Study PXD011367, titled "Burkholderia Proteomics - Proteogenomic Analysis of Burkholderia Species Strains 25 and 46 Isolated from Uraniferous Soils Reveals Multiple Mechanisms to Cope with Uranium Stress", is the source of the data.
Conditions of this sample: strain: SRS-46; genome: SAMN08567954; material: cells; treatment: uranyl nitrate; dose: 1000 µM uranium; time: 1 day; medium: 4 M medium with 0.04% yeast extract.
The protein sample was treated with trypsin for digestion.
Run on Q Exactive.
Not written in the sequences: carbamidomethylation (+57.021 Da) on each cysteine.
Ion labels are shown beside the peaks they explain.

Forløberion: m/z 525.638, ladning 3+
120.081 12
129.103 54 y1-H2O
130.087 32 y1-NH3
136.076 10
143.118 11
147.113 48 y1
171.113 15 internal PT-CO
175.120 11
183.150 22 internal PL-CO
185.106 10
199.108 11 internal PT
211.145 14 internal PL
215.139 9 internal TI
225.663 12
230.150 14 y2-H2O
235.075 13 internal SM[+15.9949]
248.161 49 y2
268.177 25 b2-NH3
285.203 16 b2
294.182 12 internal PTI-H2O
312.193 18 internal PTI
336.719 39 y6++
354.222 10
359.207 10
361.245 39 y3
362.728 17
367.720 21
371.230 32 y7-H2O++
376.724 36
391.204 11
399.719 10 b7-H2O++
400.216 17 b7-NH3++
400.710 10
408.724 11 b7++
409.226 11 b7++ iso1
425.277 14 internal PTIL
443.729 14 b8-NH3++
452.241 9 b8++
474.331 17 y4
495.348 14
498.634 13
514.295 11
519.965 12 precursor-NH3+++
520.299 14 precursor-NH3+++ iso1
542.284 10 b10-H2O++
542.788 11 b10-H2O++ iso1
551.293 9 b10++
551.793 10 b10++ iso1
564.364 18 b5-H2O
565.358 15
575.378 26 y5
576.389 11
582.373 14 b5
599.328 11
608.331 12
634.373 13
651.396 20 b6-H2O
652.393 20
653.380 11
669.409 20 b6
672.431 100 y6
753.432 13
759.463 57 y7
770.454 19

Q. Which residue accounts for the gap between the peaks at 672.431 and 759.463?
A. gap=87.032; residue=serine (S); residue mass=87.032

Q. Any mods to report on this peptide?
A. Yes, namely oxidation on M7.

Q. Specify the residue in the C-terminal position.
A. K = lysine.

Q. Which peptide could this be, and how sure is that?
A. KRPLSSM[+15.9949]SPTILTK
Posterior probability: 99%
Other candidates: none found

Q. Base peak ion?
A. The peak at m/z 672.431 comes from y6, that is, the last 6 residues (PTILTK), charge 1+.

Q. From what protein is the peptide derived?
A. Glutathione hydrolase proenzyme (WM16_04820, A0A108CTG5, Burkholderia ubonensis), residues 449 to 462.

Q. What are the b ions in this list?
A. b2, b5, b6, b7, b8 and b10.

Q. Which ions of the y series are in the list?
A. y1, y2, y3, y4, y5, y6 and y7.